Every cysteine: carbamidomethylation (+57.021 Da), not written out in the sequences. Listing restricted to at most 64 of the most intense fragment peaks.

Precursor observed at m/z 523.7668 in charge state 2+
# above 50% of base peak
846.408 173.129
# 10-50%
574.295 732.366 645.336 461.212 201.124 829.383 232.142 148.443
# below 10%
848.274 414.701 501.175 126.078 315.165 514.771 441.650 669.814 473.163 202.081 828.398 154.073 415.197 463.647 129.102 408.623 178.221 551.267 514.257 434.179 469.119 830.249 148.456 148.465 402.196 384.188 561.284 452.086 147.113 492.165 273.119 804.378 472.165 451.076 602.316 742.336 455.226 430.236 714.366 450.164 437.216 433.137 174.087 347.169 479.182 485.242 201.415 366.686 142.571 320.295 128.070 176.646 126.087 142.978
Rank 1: SINSAINDGR
Confidence: very strong
Molecular formula: C41H71N15O17 | Monoisotopic mass: 1045.5152 Da | Error: +3.6 ppm | Intensity explained: 69% | Cleavages seen: 7 of 9 | Source protein: Neuroendocrine convertase 2 (Pcsk2, P21661) | Location: 329-338 | Species: Mus musculus | Order not shown by the fragments: S1-I2, G9-R10
Labelled peaks: 232.142 y2, 347.169 y3, 461.212 y4, 574.295 y5, 645.336 y6, 732.366 y7, 366.686 y7^2, 846.408 y8, 201.124 b2, 315.165 b3, 402.196 b4, 714.366 y7-18, 828.398 y8-18, 829.383 y8-17, 414.701 y8-18^2, 415.197 y8-17^2, 384.188 b4-18, 455.226 b5-18, 173.129 a2, 174.087 int(NS-28), 202.081 int(NS), 273.119 int(NSA)

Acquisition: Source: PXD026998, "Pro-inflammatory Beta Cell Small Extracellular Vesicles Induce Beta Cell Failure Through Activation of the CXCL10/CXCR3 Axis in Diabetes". In terms of species, the sample is from Mus musculus. The enzyme used for digestion was trypsin. Fragmentation: HCD; instrument: Orbitrap Fusion Lumos.